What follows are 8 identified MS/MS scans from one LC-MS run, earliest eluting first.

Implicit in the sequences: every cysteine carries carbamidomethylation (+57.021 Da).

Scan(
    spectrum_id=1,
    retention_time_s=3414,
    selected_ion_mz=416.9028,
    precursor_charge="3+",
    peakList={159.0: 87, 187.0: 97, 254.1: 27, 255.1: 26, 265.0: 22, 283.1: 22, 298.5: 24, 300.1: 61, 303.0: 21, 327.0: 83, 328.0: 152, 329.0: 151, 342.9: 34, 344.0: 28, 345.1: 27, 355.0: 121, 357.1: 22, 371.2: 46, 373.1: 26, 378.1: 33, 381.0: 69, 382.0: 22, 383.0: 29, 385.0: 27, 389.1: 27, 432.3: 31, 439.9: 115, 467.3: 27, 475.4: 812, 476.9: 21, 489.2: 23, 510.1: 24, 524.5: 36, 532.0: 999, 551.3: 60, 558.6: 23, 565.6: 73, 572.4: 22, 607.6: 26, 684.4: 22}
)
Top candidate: DALANKAYLKAA - highly likely, 90%
Calculated mass: 1247.6874 Da; Bond coverage: 4 of 11; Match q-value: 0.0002; Organism: Schizosaccharomyces pombe
Peak annotations: y8++ at 439.9, y9++ at 475.4, y10++ at 532.0, y10+++ at 355.0, b2 at 187.0, b3 at 300.1, b4 at 371.2, b7 at 684.4, a2 at 159.0

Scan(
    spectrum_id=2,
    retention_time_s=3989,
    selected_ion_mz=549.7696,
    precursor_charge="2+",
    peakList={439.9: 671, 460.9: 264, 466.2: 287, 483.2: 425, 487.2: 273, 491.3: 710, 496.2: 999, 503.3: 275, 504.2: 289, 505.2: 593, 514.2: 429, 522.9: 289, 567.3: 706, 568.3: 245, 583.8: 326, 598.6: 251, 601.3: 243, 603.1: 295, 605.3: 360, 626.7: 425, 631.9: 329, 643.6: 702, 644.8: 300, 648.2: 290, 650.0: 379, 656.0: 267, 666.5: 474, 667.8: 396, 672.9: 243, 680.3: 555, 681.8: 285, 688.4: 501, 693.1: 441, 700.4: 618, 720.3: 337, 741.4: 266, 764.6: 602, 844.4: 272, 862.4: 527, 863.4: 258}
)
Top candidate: DSSEITKTFA - almost certain, 99%
Calculated mass: 1097.5241 Da; Bond coverage: 4 of 9; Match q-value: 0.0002; Organism: Schizosaccharomyces pombe
Peak annotations: y4 at 466.2, y5 at 567.3, y6 at 680.3, b8 at 862.4, b8-H2O at 844.4, y5 13C at 568.3, b8 13C at 863.4

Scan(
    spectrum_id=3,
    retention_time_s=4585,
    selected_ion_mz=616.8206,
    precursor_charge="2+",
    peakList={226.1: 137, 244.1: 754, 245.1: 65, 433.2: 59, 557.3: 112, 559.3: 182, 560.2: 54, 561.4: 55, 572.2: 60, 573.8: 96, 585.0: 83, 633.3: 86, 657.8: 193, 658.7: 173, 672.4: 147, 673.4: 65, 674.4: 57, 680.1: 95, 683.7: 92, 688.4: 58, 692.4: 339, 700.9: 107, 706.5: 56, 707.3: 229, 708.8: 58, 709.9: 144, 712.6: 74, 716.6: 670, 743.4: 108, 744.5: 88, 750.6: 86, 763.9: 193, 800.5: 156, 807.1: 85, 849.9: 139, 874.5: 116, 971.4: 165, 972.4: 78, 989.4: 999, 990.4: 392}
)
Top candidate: DMWKLTVDPK - almost certain, 99%
Calculated mass: 1231.6271 Da; Bond coverage: 5 of 9; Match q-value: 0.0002; Organism: Schizosaccharomyces pombe
Peak annotations: y2 at 244.1, y5 at 559.3, y6 at 672.4, y7 at 800.5, b3 at 433.2, b4 at 561.4, b7 at 874.5, b8 at 989.4, y2-H2O at 226.1, b8-H2O at 971.4, y5 13C at 560.2, y6 13C at 673.4, b8 13C at 990.4

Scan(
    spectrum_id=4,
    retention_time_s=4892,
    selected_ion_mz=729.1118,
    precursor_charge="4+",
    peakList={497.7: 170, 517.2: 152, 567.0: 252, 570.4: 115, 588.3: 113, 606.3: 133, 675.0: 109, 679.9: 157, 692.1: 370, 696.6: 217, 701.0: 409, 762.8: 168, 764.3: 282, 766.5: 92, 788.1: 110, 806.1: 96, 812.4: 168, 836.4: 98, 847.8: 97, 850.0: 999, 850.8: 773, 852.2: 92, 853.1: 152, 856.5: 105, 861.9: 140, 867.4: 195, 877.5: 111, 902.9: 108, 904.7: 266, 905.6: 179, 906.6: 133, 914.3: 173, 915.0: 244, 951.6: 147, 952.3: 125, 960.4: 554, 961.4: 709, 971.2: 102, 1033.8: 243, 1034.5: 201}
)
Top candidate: DSNYHFLRPEVSEETDFKLSSTKAL - almost certain, 99%
Calculated mass: 2912.4192 Da; Bond coverage: 7 of 24; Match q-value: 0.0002; Organism: Schizosaccharomyces pombe
Peak annotations: y6 at 606.3, b6 at 764.3, b7 at 877.5, b8++ at 517.2, b13++ at 788.1, b15++ at 902.9, b16++ at 960.4, b16-H2O++ at 951.6, b11++ or y18+++ at 679.9, y23+++ or b23+++ at 904.7

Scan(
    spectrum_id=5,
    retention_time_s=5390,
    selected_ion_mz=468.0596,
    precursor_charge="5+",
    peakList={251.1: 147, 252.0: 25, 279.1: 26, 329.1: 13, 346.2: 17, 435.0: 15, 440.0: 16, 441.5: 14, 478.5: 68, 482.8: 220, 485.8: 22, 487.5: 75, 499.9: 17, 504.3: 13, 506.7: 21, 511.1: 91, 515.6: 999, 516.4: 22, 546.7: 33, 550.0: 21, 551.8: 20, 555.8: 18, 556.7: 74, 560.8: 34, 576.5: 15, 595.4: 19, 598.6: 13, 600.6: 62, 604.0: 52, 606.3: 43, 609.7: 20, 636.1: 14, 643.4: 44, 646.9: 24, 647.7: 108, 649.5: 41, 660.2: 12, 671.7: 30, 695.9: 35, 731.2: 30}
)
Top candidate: DYLEQKVAAFKIPKKFYFT - highly likely, 90%
Calculated mass: 2335.2616 Da; Bond coverage: 3 of 18; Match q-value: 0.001; Organism: Schizosaccharomyces pombe
Peak annotations: y12++ at 731.2, b2 at 279.1, b11++ at 647.7, a2 at 251.1

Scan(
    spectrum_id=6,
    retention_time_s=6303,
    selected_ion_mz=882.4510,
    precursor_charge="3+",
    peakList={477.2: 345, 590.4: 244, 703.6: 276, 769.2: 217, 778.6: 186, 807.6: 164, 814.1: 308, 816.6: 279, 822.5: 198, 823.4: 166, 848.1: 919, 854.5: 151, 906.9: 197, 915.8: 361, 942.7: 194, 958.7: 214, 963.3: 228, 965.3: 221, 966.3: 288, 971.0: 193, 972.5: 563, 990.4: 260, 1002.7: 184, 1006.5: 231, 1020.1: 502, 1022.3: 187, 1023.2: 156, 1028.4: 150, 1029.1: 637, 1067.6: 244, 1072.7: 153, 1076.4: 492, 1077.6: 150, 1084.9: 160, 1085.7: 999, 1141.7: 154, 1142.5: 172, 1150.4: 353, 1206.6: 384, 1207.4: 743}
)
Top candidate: DACPSNASRIQTLSAAWLLLNEKS - highly likely, 90%
Calculated mass: 2644.3279 Da; Bond coverage: 9 of 23; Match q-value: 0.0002; Organism: Schizosaccharomyces pombe
Peak annotations: y4 at 477.2, y5 at 590.4, y6 at 703.6, y7 at 816.6, y8 at 1002.7, y21++ at 1150.4, b10 at 1072.7, b16++ at 822.5, b17++ at 915.8, b19++ at 1028.4, b20++ at 1084.9, b21++ at 1142.5, b22++ at 1206.6

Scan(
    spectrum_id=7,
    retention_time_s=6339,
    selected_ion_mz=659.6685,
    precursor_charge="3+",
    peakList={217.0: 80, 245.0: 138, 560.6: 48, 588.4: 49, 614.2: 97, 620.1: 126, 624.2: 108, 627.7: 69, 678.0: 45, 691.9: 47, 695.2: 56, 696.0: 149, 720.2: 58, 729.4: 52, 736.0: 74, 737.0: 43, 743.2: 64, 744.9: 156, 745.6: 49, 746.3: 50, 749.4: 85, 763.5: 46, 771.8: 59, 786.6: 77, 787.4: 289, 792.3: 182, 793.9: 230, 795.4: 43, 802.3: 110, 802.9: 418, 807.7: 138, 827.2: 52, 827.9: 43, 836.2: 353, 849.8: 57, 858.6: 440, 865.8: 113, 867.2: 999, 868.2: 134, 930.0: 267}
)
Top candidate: DEEDVDIAVKVARAAFQT - highly likely, 90%
Calculated mass: 1975.9851 Da; Bond coverage: 7 of 17; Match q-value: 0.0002; Organism: Schizosaccharomyces pombe
Peak annotations: y13++ at 695.2, y14++ at 744.9, y15++ at 802.9, y16++ at 867.2, b2 at 245.0, b5 at 588.4, b15++ at 792.3, b16++ at 865.8, b17+++ at 620.1, y7-H2O at 746.3, y14-H2O++ at 736.0, a2 at 217.0, y15-NH3++ or y15-H2O++ at 793.9

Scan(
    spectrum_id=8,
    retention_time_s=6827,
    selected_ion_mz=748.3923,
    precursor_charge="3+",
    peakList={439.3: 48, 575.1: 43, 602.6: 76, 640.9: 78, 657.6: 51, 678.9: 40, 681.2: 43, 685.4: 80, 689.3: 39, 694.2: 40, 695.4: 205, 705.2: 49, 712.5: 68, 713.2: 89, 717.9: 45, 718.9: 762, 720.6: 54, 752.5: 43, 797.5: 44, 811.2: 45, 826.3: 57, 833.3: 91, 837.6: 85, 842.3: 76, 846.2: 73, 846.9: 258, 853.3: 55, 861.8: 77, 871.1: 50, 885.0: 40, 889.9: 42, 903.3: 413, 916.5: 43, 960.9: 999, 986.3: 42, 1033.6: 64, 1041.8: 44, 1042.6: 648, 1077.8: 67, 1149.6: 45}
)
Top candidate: DLYKTVWEISQKTVIDYAA - highly likely, 90%
Calculated mass: 2242.1522 Da; Bond coverage: 8 of 18; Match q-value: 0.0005; Organism: Schizosaccharomyces pombe
Peak annotations: y4 at 439.3, y7 at 752.5, b6 at 720.6, b9++ at 575.1, b14++ at 846.9, b15++ at 903.3, b16++ at 960.9, b17+++ at 695.4, b18+++ at 718.9, b14-H2O++ at 837.6

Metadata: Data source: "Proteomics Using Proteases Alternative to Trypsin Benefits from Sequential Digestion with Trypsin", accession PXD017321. The sample was obtained from Schizosaccharomyces pombe OY26. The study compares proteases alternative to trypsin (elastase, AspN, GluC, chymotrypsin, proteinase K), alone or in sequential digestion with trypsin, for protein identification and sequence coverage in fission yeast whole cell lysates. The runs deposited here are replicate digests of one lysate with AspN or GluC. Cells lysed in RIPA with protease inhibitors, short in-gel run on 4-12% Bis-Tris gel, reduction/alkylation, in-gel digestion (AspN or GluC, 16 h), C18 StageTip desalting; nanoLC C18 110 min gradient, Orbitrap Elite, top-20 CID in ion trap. The sample: strain: oy26; material: whole cell lysate; extract: in-gel digest with AspN. Enzyme: Asp-N. The mass spectrometer used was LTQ Orbitrap Elite, with CID as the fragmentation method. Fragment tolerance: 0.5 m/z.